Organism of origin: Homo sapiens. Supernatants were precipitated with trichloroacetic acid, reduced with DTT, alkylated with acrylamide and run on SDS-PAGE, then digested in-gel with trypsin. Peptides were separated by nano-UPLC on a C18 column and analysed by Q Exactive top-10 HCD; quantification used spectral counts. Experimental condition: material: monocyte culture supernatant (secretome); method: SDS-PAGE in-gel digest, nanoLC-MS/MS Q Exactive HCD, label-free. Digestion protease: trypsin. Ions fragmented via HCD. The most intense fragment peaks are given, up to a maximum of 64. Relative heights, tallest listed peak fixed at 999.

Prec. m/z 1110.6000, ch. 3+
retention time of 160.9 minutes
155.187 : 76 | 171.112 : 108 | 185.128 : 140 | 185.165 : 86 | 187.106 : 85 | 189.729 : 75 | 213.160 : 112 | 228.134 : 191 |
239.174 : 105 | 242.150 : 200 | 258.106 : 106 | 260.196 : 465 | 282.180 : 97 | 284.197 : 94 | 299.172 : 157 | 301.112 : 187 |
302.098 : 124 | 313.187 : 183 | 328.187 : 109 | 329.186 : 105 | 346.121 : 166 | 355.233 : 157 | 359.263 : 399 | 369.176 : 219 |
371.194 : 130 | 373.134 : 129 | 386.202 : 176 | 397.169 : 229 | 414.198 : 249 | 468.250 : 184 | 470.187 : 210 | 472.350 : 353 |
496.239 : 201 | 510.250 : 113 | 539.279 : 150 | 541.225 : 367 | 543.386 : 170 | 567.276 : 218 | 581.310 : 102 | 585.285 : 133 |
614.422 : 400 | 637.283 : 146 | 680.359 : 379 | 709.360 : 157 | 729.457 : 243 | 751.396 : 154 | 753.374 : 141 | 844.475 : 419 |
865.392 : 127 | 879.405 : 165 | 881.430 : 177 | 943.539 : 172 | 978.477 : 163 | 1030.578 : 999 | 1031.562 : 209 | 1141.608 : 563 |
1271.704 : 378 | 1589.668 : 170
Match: VADN(+0.98)LAIQLAAVTEDKYEILQSVDDAAIVIK
Reliability: 0.80
Other possibilities: VADNLAIQLAAVTEDKYEILQSVDDAAIVIK picked at isotope +1, 0.10
Protein: Interleukin enhancer-binding factor 3 (ILF3, Q12906); Residues: 128-158; Measured neutral mass: 3328.778 Da
Fragment matches, taking the likeliest candidate:
155.187 : 76 "n/a" | 171.112 : 108 "b2" | 185.128 : 140 "internal LA" | 185.165 : 86 "internal IV-CO" | 187.106 : 85 "internal SV" | 189.729 : 75 "n/a" | 213.160 : 112 "internal IV" | 228.134 : 191 "n/a" |
239.174 : 105 "n/a" | 242.150 : 200 "internal IQ" | 258.106 : 106 "internal DAA" | 260.196 : 465 "y2" | 282.180 : 97 "n/a" | 284.197 : 94 "internal AIV" | 299.172 : 157 "n/a" | 301.112 : 187 "n/a" |
302.098 : 124 "internal ADN(+0.98)" | 313.187 : 183 "internal AIQ" | 328.187 : 109 "n/a" | 329.186 : 105 "n/a" | 346.121 : 166 "internal TED" | 355.233 : 157 "internal IQL" | 359.263 : 399 "y3" | 369.176 : 219 "n/a" |
371.194 : 130 "internal DAAI" | 373.134 : 129 "internal DDAA" | 386.202 : 176 "n/a" | 397.169 : 229 "n/a" | 414.198 : 249 "n/a" | 468.250 : 184 "n/a" | 470.187 : 210 "n/a" | 472.350 : 353 "y4" |
496.239 : 201 "b5-H2O" | 510.250 : 113 "n/a" | 539.279 : 150 "n/a" | 541.225 : 367 "n/a" | 543.386 : 170 "y5" | 567.276 : 218 "b6-H2O" | 581.310 : 102 "n/a" | 585.285 : 133 "b6" |
614.422 : 400 "y6" | 637.283 : 146 "n/a" | 680.359 : 379 "b7-H2O" | 709.360 : 157 "n/a" | 729.457 : 243 "y7" | 751.396 : 154 "n/a" | 753.374 : 141 "n/a" | 844.475 : 419 "y8" |
865.392 : 127 "n/a" | 879.405 : 165 "n/a" | 881.430 : 177 "n/a" | 943.539 : 172 "y9" | 978.477 : 163 "n/a" | 1030.578 : 999 "y10" | 1031.562 : 209 "n/a" | 1141.608 : 563 "y11-NH3" |
1271.704 : 378 "y12" | 1589.668 : 170 "n/a"